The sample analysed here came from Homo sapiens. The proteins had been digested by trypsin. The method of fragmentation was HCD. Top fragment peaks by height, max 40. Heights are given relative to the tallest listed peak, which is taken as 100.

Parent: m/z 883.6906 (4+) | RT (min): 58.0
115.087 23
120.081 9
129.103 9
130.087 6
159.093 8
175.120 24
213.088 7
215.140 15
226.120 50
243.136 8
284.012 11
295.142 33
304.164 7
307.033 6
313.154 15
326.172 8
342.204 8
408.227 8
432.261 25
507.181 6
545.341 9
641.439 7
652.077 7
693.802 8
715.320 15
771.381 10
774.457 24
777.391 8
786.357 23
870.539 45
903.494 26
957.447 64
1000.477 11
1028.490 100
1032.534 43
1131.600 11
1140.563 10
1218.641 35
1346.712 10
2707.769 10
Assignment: LEWRGEGEAPQSLLTM(ox)EEIQSVEETQIKER - 0.90
PTMs: oxidation on M16 | Formula: C150H243N41O55S | Theoretical neutral mass: 3530.7199 Da | Precursor mass error: +3.8 ppm | Source protein: Beta-adrenergic receptor kinase 1 (GRK2, P25098) | Position in protein: 588-617 | Taxon: Homo sapiens | Neutral mass: 3530.733 Da
Fragment matches:
m/z 159.093: imm W
m/z 175.120: y1
m/z 215.140: a2
m/z 226.120: internal PQ
m/z 243.136: b2
m/z 304.164: y2
m/z 313.154: b5-NH3++
m/z 432.261: y3
m/z 507.181: internal TM(ox)EE
m/z 545.341: y4
m/z 771.381: b6
m/z 774.457: y6
m/z 903.494: y7
m/z 957.447: b8
m/z 1028.490: b9
m/z 1032.534: y8
m/z 1131.600: y9
m/z 1218.641: y10
m/z 1346.712: y11